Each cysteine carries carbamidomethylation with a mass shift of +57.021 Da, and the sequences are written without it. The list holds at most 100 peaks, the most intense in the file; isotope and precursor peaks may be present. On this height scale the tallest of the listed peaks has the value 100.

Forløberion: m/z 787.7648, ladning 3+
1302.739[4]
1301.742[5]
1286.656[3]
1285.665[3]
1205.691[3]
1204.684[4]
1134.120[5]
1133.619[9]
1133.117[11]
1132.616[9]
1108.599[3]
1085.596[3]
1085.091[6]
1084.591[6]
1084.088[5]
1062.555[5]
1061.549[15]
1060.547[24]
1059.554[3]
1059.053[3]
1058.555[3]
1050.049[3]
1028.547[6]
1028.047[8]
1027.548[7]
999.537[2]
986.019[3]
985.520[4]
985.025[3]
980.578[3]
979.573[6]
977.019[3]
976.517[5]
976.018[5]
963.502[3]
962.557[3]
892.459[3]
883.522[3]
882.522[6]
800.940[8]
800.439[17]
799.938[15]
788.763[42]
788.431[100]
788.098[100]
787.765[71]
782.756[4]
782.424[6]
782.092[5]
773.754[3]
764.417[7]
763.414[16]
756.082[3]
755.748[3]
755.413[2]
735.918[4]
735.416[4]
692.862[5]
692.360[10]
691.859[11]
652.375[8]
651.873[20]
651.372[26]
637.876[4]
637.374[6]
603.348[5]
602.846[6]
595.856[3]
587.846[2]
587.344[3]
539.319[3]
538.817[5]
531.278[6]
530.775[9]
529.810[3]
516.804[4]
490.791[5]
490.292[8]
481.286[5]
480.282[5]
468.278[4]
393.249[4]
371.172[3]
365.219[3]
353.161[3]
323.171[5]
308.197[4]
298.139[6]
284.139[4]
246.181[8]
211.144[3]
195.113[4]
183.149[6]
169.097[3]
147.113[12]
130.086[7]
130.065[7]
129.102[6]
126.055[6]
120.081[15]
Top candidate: PPLGPLRFTPPQPAEPWSFVK
Chance of being right: 99%
PTMs: none
Monoisotopic mass: 2360.2681 Da
Source protein: Liver carboxylesterase 1 (CES1, P23141)
Residues: 58-78
Protein's organism: Homo sapiens
Order not shown by the fragments: P5-T9, P16-W17
Fragment assignments: {"147.113": "y1", "246.181": "y2", "393.249": "y3", "480.282": "y4", "763.414": "y6", "892.459": "y7", "963.502": "y8", "1060.547": "y9", "530.775": "y9++", "1285.665": "y11", "691.859": "y12++", "1027.548": "y18++", "1084.088": "y19++", "1132.616": "y20++", "755.413": "y20+++", "195.113": "b2", "308.197": "b3", "365.219": "b4", "979.573": "b9", "490.292": "b9++", "538.817": "b10++", "587.344": "b11++", "1301.742": "b12", "651.372": "b12++", "735.416": "b14++", "799.938": "b15++", "985.025": "b18++", "1058.555": "b19++", "129.102": "y1-H2O", "130.086": "y1-NH3", "529.810": "b10-H2O++", "976.018": "b18-H2O++", "1050.049": "b19-NH3++", "782.092": "parent-NH3+++", "787.765": "parent+++", "169.097": "PA internal", "183.149": "PL-CO internal", "211.144": "PL internal", "284.139": "PW internal", "298.139": "PAE internal", "323.171": "PPQ internal", "353.161": "PWS-H2O internal", "371.172": "PWS internal", "120.081": "imm F", "490.791": "b9++ isotope", "531.278": "y9++ isotope", "539.319": "b10++ isotope", "587.846": "b11++ isotope", "651.873": "b12++ isotope", "652.375": "b12++ 2nd isotope", "692.360": "y12++ isotope", "692.862": "y12++ 2nd isotope", "735.918": "b14++ isotope", "755.748": "y20+++ isotope", "756.082": "y20+++ 2nd isotope", "764.417": "y6 isotope", "782.424": "parent-NH3+++ isotope", "782.756": "parent-NH3+++ 2nd isotope", "788.098": "parent+++ isotope", "788.431": "parent+++ 2nd isotope", "788.763": "parent+++ 3rd isotope", "800.439": "b15++ isotope", "800.940": "b15++ 2nd isotope", "976.517": "b18-H2O++ isotope", "977.019": "b18-H2O++ 2nd isotope", "980.578": "b9 isotope", "985.520": "b18++ isotope", "986.019": "b18++ 2nd isotope", "1028.047": "y18++ isotope", "1028.547": "y18++ 2nd isotope", "1059.053": "b19++ isotope", "1059.554": "b19++ 2nd isotope", "1061.549": "y9 isotope", "1062.555": "y9 2nd isotope", "1084.591": "y19++ isotope", "1085.091": "y19++ 2nd isotope", "1085.596": "y19++ 3rd isotope", "1133.117": "y20++ isotope", "1133.619": "y20++ 2nd isotope", "1134.120": "y20++ 3rd isotope", "1302.739": "b12 isotope"}

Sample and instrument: The material is from Homo sapiens. Sample details: method: Q Exactive, LC-MS/MS. Digestion enzyme: trypsin. Peptides were fragmented with HCD.